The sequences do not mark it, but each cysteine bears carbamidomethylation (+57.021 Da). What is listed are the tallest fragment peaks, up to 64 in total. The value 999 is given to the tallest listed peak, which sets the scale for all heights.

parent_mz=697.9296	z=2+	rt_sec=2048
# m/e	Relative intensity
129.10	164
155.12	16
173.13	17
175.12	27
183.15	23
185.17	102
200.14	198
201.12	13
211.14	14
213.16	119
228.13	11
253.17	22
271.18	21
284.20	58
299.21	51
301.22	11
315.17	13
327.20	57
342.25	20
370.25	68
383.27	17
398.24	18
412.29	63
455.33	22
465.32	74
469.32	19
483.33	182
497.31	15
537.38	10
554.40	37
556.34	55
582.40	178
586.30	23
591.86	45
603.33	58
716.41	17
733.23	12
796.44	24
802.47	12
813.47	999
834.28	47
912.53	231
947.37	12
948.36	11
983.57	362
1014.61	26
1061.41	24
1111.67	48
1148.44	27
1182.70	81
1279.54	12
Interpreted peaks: 175.12 [y1 +R]; 603.33 [y5]; 716.41 [y6 +L]; 813.47 [y7 +P]; 912.53 [y8 +V]; 983.57 [y9 +A]; 1111.67 [y10 +K]; 556.34 [y10 2+]; 1182.70 [y11 +A]; 591.86 [y11 2+]; 213.16 [b2 +LV]; 284.20 [b3 +A]; 412.29 [b4 +K]; 483.33 [b5 +A]; 582.40 [b6 +V]; 586.30 [y5-NH3]; 796.44 [y7-NH3]; 465.32 [b5-H2O]; 185.17 [a2]; 455.33 [a5]; 554.40 [a6]; 173.13 [TV-CO internal]; 183.15 [PL-CO internal]; 200.14 [AK internal]; 201.12 [TV internal]; 211.14 [PL internal]; 271.18 [AKA internal]; 299.21 [VAK internal]; 370.25 [VAKA internal]
Proposed sequence: LVAKAVPLPMTVR, secure
Modified residues: none | Chemical formula: C64H115N17O15S | Precursor mass error: -2.3 ppm | Matched intensity: 85% | Bond coverage: 8 of 12 | Observed mass: 1393.845 Da | Stretches of unproven order: L1-V2, P9-V12

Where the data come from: Origin (species): Homo sapiens. The protein sample was treated with trypsin for digestion. Fragmentation mode: HCD.